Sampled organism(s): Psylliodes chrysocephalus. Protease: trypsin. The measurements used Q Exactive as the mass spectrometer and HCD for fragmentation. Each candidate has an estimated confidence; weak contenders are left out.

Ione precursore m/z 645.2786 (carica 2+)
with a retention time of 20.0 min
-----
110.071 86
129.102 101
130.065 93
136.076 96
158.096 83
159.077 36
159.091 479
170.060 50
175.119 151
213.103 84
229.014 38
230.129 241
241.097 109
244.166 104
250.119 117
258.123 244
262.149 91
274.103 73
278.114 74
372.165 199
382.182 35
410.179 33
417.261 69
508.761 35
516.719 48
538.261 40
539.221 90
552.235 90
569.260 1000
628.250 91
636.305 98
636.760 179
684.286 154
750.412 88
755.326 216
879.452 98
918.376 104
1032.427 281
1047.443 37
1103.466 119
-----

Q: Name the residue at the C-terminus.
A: Residue: arginine (R).

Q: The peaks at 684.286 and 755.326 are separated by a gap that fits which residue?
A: A difference of 71.040 is observed; it matches alanine (A), residue mass 71.037.

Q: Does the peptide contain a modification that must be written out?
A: Yes, the peptide bears carbamidomethylation on C8.

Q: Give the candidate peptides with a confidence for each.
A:
- WANYADPC[Carbamidomethyl]HR (99%)

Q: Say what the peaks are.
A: y1 175.119 | y4 569.260 | y5 684.286 | y6 755.326 | y8 1032.427 | y8²⁺ 516.719 | y9 1103.466 | y9²⁺ 552.235 | b2 258.123 | b3 372.165 | a2 230.129 | parent-NH3²⁺ 636.760 | internal NY-CO 250.119 | internal NY 278.114 | imm H 110.071 | imm Y 136.076 | imm W 159.091